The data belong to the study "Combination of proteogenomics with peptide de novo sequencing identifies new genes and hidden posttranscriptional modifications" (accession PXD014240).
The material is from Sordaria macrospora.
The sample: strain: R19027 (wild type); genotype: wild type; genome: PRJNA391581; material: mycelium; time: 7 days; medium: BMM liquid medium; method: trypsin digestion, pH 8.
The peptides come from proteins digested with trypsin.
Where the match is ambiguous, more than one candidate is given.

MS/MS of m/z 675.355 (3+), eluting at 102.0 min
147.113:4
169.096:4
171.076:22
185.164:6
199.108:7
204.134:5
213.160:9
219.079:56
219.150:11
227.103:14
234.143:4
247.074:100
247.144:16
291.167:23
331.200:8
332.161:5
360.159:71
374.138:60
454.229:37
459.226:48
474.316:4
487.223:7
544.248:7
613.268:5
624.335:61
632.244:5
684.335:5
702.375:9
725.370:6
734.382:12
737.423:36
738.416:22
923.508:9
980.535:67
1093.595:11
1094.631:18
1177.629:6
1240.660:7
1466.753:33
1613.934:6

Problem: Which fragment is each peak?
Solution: 147.113 [y1]; 204.134 [y2]; 291.167 [y3]; 454.229 [y4]; 624.335 [y6]; 737.423 [y7]; 980.535 [y10]; 1240.660 [y12]; 1466.753 [y14]; 247.074 [b2]; 360.159 [b3]; 459.226 [b4]; 725.370 [y14-NH3++]; 219.079 [a2]; 332.161 [a3]; 185.164 [int IV-CO]; 199.108 [int PE-CO]; 213.160 [int IV]; 227.103 [int PE]; 374.138 [int PEM[+15.9949]]; 487.223 [int PEM[+15.9949]I]

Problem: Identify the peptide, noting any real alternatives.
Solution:
1. DMIVVPEM[+15.9949]IGSVIGIYSGK (99%)